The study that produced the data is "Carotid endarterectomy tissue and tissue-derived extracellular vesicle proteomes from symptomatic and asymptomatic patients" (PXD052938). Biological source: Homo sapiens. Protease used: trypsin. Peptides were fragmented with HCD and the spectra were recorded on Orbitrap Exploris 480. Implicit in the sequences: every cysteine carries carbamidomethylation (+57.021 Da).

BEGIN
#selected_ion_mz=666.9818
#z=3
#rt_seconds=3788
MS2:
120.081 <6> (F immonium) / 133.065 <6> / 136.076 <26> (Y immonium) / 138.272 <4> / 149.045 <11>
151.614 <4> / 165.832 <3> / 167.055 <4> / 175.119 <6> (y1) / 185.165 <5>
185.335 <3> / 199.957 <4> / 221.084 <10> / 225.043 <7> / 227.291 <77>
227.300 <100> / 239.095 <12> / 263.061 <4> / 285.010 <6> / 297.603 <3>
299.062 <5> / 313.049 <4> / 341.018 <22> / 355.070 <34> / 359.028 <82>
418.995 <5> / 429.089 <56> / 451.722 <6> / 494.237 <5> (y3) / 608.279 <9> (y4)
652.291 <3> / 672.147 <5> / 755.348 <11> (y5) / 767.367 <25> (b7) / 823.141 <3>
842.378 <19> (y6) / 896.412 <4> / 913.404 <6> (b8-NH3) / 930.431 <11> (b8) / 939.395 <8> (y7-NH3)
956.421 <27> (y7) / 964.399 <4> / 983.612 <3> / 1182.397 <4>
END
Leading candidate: LPQQANDYLNSFNW[Trp->Kynurenin]ER
How sure: fairly confident
Molecular formula: C88H127N25O29
Calculated mass: 1997.9232 Da
Mass error: +0.2 ppm
Matched intensity: 24%
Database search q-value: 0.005
Measured neutral mass: 1997.924 Da
Residues whose order the peaks leave open: L1-D7, W14-E15